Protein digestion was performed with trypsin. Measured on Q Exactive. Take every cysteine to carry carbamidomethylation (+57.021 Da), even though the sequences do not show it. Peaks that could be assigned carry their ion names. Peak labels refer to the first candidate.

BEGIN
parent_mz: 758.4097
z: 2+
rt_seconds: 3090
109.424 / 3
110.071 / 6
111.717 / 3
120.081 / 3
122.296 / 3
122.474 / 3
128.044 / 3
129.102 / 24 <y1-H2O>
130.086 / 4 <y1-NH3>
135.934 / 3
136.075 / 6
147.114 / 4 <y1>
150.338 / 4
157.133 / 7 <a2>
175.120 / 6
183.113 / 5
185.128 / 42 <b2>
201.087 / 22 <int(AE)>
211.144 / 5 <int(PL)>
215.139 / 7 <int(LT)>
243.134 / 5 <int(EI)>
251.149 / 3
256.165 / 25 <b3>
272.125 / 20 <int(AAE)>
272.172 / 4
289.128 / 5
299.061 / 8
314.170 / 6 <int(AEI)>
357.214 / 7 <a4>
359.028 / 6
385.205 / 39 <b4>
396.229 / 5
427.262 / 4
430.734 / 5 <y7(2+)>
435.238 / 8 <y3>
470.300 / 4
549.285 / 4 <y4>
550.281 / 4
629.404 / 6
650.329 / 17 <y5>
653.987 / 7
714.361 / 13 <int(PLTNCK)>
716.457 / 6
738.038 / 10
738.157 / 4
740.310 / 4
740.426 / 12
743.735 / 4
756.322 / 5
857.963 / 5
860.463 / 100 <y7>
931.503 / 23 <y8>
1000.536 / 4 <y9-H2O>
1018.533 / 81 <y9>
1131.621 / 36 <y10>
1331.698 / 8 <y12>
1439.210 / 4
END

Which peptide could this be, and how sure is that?
#1 IAAEISAPLTNCKK	99%

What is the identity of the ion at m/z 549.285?
m/z 549.285 represents y4, namely the last 4 residues (NCKK), charge 1+.

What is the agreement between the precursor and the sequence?
Using the theoretical m/z of 758.4136, one obtains an error of -5.2 ppm.